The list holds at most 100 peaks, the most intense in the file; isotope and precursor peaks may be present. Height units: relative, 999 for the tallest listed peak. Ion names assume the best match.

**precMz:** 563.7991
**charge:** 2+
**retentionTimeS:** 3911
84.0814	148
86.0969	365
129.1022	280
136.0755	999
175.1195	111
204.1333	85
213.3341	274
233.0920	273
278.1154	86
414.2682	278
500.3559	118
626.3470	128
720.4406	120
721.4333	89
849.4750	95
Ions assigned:
- 175.1195: y1+
- 500.3559: y4+
- 720.4406: y6+
- 849.4750: y7+
- 278.1154: b2+
- 86.0969: L/I immonium
- 136.0755: Y immonium
Match: YNEGYVLLR
Posterior probability: 99%
Lower-ranked matches: nothing close
Monoisotopic mass: 1125.5819 Da; Error: +1.6 ppm; Matched intensity: 55%; Cleavages seen: 4 of 8; Neutral mass: 1125.584 Da

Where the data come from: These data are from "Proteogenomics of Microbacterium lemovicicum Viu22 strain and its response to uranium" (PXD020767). Sample organism: Microbacterium sp. LEw-1055. Proteins separated by SDS-PAGE, bands sliced and digested with trypsin; peptides analysed by nanoLC-MS/MS on a Q Exactive HF with a 180-min gradient. The sample was digested using trypsin. What were the spectra measured on? Q Exactive HF.